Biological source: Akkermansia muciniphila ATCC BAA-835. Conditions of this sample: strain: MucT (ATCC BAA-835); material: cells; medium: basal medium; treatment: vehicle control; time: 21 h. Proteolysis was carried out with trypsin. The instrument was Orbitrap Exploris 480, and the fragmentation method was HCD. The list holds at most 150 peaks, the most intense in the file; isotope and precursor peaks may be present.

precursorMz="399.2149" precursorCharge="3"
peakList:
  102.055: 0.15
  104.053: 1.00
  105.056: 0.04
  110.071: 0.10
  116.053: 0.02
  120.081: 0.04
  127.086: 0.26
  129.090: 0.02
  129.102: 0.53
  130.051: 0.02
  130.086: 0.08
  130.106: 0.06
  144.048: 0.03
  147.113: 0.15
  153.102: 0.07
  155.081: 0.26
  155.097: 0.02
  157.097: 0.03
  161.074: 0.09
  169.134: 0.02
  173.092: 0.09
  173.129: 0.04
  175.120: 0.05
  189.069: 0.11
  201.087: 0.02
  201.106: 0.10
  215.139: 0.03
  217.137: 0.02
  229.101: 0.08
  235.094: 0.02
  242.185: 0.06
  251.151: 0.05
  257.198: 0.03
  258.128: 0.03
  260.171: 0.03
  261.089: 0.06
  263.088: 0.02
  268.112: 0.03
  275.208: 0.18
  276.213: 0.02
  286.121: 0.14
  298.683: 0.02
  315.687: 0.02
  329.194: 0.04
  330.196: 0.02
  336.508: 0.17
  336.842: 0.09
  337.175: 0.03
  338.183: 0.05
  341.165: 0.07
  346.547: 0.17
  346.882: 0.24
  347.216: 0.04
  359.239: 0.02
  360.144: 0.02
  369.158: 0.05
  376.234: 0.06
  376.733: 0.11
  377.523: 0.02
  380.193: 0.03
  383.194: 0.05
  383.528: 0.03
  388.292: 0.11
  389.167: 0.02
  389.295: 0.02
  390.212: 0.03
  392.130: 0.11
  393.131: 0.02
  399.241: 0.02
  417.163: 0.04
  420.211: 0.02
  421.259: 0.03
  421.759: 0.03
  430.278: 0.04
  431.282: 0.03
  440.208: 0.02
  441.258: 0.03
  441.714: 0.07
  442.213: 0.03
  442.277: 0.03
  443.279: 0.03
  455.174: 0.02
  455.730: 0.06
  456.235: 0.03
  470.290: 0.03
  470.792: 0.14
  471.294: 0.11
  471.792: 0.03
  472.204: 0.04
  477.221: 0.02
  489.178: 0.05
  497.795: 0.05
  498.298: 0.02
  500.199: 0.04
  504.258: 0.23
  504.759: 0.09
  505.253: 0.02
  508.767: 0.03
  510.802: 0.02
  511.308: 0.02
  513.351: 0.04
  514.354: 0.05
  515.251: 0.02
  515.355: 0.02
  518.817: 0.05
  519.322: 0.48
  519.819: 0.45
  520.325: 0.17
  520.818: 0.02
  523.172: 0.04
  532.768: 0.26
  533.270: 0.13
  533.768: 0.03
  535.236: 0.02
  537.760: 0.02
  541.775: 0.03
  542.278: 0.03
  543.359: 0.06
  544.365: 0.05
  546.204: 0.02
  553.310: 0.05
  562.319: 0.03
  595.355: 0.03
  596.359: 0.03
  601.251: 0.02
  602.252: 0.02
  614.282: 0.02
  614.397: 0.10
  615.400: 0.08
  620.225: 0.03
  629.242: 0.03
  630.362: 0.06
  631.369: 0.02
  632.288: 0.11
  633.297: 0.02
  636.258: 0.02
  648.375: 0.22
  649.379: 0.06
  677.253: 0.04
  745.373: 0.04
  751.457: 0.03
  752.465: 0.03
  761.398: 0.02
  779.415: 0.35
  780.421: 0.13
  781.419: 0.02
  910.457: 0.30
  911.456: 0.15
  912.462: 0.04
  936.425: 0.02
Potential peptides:
1) LSIHLPDGSEK 90%
Mods: none; Calculated mass: 1194.6245 Da; Matched intensity: 18%; Order taken from the database: S2-I3, G8-E10
Annotated peaks:
mz,ion
147.113,y1
420.211,y4
535.236,y5
632.288,y6
745.373,y7
441.714,y8++
541.775,y10++
129.102,y1-H2O
130.086,y1-NH3
173.092,y3-H2O++
614.282,y6-H2O
532.768,y10-H2O++
173.129,a2
102.055,imm(E)
110.071,imm(H)
130.106,y1-H2O isotope
442.213,y8++ isotope
533.270,y10-H2O++ isotope
533.768,y10-H2O++ 2nd isotope
542.278,y10++ isotope
633.297,y6 isotope
Likely also present: MGPMMEMIKK (3+), giving b2 189.069, y2 275.208, b3 286.121, y3 388.292, b4 417.163, y5 648.375, y6 779.415, y7 910.457